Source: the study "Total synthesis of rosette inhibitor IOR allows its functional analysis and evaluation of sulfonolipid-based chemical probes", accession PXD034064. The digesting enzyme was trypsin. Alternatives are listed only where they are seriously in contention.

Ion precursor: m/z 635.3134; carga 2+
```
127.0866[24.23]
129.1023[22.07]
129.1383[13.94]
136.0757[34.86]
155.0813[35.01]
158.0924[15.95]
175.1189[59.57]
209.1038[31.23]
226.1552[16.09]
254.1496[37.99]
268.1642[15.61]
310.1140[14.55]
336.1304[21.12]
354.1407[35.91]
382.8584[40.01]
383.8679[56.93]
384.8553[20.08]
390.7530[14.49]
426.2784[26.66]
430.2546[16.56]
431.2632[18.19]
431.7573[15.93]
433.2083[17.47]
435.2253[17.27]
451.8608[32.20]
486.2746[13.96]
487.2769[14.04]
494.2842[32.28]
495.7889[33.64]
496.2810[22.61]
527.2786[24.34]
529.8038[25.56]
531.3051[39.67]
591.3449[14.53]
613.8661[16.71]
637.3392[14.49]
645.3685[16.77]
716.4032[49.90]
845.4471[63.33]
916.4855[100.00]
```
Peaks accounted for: 175.12 is y1, 645.37 is y6, 716.40 is y7, 845.45 is y8, 916.49 is y9, 527.28 is y10^2, 354.14 is b3, 158.09 is y1-NH3, 336.13 is b3-H2O
Possible peptides:
#1 DTHAEAANLATR (0.99)
Modifications: none
Chemical formula: C51H84N18O20
Mass error: +1.0 ppm
Intensity explained: 34%
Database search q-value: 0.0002
From protein: E3 ubiquitin-protein ligase listerin (PTSG_04311, F2U867)
Location: 43-54
Organism: Salpingoeca rosetta